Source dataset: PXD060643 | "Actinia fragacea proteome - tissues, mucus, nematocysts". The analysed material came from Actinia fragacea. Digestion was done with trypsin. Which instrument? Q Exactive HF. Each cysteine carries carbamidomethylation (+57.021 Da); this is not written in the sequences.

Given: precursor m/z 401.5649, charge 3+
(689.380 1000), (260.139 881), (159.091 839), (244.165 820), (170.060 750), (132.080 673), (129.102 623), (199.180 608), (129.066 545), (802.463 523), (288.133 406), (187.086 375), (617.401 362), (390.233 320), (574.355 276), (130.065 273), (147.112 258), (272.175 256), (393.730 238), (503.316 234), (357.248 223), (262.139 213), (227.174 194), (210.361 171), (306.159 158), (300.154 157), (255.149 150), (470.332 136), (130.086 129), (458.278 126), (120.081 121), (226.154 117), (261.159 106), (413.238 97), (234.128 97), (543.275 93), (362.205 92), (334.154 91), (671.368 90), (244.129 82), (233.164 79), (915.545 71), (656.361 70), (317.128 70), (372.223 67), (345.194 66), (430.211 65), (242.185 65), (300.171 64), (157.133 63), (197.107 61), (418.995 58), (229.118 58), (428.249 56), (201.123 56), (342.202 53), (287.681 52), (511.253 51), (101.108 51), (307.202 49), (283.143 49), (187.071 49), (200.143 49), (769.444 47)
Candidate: TWLLDALKDK
Confidence: 99%
Modified residues: none
Molecular formula: C56H91N13O16
Explained intensity: 47%
Bond coverage: 8 of 9
Stretches of unproven order: T1-W2
Fragment ions:
(689.380 1000) y(6), (260.139 881) a(2), (159.091 839) immonium W, (244.165 820) unknown, (170.060 750) unknown, (132.080 673) unknown, (129.102 623) y(1)-H2O, (199.180 608) unknown, (129.066 545) unknown, (802.463 523) y(7), (288.133 406) b(2), (187.086 375) unknown, (617.401 362) unknown, (390.233 320) y(3), (574.355 276) y(5), (130.065 273) unknown, (147.112 258) y(1), (272.175 256) unknown, (393.730 238) unknown, (503.316 234) y(4), (357.248 223) unknown, (262.139 213) y(2), (227.174 194) unknown, (210.361 171) unknown, (306.159 158) unknown, (300.154 157) LDA internal, (255.149 150) unknown, (470.332 136) unknown, (130.086 129) y(1)-NH3, (458.278 126) y(8)++, (120.081 121) unknown, (226.154 117) unknown, (261.159 106) unknown, (413.238 97) LLDA internal, (234.128 97) unknown, (543.275 93) unknown, (362.205 92) unknown, (334.154 91) unknown, (671.368 90) y(6)-H2O, (244.129 82) y(2)-H2O, (233.164 79) unknown, (915.545 71) y(8), (656.361 70) unknown, (317.128 70) unknown, (372.223 67) y(3)-H2O, (345.194 66) y(6)++, (430.211 65) unknown, (242.185 65) unknown, (300.171 64) unknown, (157.133 63) unknown, (197.107 61) unknown, (418.995 58) unknown, (229.118 58) unknown, (428.249 56) DALK internal, (201.123 56) unknown, (342.202 53) LLD internal, (287.681 52) y(5)++, (511.253 51) unknown, (101.108 51) immonium K, (307.202 49) unknown, (283.143 49) unknown, (187.071 49) unknown, (200.143 49) unknown, (769.444 47) unknown